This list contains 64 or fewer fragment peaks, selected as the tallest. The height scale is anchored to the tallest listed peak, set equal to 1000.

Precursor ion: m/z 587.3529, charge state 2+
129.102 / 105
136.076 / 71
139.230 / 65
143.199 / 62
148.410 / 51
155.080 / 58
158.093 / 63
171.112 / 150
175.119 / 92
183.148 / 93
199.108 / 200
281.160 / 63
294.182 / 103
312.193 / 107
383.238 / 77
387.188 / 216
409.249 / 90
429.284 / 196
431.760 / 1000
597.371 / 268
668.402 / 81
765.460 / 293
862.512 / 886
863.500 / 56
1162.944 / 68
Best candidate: TPLPPAPAPK[+57.0215]K (confidence 75%)
Observed mass: 1172.691 Da
Fragment assignments: 129.102 (y1-H2O), 171.112 (a2), 199.108 (b2), 294.182 (b3-H2O), 312.193 (b3), 383.238 (y7(2+)), 409.249 (b4), 429.284 (y3), 431.760 (y8(2+)), 597.371 (y5), 668.402 (y6), 765.460 (y7), 862.512 (y8)

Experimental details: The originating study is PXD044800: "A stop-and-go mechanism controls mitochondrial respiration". Organism(s): Saccharomyces cerevisiae. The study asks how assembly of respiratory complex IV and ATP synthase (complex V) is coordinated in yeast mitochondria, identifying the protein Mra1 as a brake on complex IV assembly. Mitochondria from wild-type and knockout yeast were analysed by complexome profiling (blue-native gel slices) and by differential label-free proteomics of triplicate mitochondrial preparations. Conditions of this sample: material: mitochondria. The protease here was trypsin. Spectrometer: Orbitrap Exploris 480.